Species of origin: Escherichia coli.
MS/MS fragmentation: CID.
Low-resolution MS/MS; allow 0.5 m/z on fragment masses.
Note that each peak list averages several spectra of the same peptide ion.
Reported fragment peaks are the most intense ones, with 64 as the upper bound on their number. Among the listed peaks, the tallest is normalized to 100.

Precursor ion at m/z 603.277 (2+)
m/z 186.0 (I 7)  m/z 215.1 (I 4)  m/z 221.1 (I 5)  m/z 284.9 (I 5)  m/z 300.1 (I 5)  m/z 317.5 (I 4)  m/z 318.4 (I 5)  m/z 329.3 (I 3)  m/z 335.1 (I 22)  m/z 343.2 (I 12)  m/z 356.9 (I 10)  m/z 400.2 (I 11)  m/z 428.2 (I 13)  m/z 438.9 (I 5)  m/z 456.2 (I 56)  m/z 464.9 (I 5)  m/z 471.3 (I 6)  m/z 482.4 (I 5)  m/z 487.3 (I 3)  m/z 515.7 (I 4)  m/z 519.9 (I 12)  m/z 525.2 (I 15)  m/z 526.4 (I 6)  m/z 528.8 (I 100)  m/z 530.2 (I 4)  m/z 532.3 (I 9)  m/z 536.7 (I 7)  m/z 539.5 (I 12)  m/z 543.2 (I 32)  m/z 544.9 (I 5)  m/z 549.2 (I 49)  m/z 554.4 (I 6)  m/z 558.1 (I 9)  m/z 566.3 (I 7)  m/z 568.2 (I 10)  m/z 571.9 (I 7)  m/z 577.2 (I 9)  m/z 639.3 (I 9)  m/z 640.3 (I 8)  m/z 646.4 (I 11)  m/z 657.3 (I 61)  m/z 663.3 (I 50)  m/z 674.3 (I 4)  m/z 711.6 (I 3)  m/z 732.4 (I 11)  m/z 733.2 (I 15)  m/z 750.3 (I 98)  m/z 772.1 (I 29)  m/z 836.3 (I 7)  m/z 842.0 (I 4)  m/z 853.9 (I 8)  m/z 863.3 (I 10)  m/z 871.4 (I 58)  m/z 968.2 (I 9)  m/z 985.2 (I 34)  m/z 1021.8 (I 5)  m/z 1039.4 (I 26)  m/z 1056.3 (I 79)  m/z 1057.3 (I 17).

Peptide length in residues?
A total of 11 residues.

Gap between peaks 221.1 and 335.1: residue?
The gap comes to 114.0. The residue that fits is asparagine (N), residue mass 114.0.

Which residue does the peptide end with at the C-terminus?
Methionine, i.e. M.

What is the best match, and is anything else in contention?
VDQLSNDVNAM
Confidence: secure

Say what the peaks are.
y7	750.3
b6	657.3
b8	871.4
b4	456.2
y6	663.3
y5	549.2
b5	543.2
b10-NH3	1039.4
y3	335.1
y7-NH3	733.2
b5-H2O	525.2
a4	428.2
b3	343.2
y8	863.3
b6-H2O	639.3
y2	221.1
b2	215.1

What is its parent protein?
Major outer membrane lipoprotein Lpp (lpp, P69776), residues 41 to 51.